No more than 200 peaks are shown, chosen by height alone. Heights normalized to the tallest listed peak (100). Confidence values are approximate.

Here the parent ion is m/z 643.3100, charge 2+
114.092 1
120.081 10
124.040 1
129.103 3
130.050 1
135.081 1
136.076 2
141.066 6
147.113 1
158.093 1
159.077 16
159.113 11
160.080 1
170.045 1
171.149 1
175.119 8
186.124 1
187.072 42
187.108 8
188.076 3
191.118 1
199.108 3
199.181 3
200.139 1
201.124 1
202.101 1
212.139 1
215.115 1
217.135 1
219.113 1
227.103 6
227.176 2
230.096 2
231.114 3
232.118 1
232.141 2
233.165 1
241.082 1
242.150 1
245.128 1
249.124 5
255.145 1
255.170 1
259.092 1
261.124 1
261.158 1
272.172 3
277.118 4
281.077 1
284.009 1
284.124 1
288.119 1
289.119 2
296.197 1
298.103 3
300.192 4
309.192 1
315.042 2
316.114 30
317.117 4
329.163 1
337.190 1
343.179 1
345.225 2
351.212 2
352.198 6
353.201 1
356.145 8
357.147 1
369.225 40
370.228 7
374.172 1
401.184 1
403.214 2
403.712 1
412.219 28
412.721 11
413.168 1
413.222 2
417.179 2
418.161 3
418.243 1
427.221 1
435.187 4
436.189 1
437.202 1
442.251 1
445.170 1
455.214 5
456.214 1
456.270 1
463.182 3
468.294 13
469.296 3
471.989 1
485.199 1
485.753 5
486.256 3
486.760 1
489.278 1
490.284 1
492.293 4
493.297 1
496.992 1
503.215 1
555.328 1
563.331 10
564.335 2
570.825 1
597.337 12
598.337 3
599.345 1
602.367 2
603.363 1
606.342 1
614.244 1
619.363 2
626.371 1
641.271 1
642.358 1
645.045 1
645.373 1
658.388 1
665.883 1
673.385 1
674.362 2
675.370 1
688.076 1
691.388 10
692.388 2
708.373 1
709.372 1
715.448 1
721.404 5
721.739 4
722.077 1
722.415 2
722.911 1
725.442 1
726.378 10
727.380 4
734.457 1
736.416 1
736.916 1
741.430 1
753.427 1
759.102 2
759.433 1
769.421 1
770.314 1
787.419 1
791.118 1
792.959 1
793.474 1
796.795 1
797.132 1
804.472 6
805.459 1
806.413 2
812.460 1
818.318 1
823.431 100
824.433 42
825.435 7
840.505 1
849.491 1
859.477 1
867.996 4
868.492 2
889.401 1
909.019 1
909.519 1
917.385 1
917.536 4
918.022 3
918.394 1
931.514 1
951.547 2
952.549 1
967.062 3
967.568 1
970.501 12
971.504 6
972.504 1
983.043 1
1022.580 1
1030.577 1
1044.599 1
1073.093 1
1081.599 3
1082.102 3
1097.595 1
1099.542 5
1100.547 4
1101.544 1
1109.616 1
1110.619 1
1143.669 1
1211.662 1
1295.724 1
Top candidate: GEEFPEEVPPR (99%)
Mods: none
Molecular formula: C57H84N14O20
Precursor mass error: +5.3 ppm
Matched intensity: 72%
Cleavages seen: 9 of 10
Taxon: Homo sapiens
Ion assignments: 120.081 Imm-F, 158.093 y1-17, 159.077 a2, 160.080 a2 isotope, 175.119 y1, 187.072 b2, 188.076 b2 isotope, 199.108 internal PE-28, 217.135 internal FP-28, 227.103 internal PE, 241.082 internal EE-18, 245.128 internal FP, 249.124 internal EF-28, 255.145 y2-17, 259.092 internal EE, 272.172 y2, 277.118 internal EF, 288.119 a3, 298.103 b3-18, 316.114 b3, 317.117 b3 isotope, 351.212 y3-18, 352.198 y3-17, 353.201 y3-17 isotope, 356.145 internal PEE, 357.147 internal PEE isotope, 369.225 y3, 370.228 y3 isotope, 374.172 internal EFP, 403.214 y7-18(2+), 403.712 y7-18(2+) isotope, 412.219 y7(2+), 412.721 y7(2+) isotope, 413.222 y7(2+) 2nd isotope, 435.187 a4, 436.189 a4 isotope, 445.170 b4-18, 455.214 internal PEEV, 456.214 internal PEEV isotope, 463.182 b4, 468.294 y4, 469.296 y4 isotope, 485.753 y8(2+), 486.256 y8(2+) isotope, 486.760 y8(2+) 2nd isotope, 503.215 internal EEFP, 597.337 y5, 598.337 y5 isotope, 599.345 y5 2nd isotope, 708.373 y6-18, 709.372 y6-18 isotope, 726.378 y6, 727.380 y6 isotope, 818.318 b7, 823.431 y7, 824.433 y7 isotope, 825.435 y7 2nd isotope, 917.385 b8, 918.394 b8 isotope, 970.501 y8, 971.504 y8 isotope, 972.504 y8 2nd isotope, 1099.542 y9, 1100.547 y9 isotope, 1101.544 y9 2nd isotope

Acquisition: Organism(s): Homo sapiens. The method of fragmentation was HCD.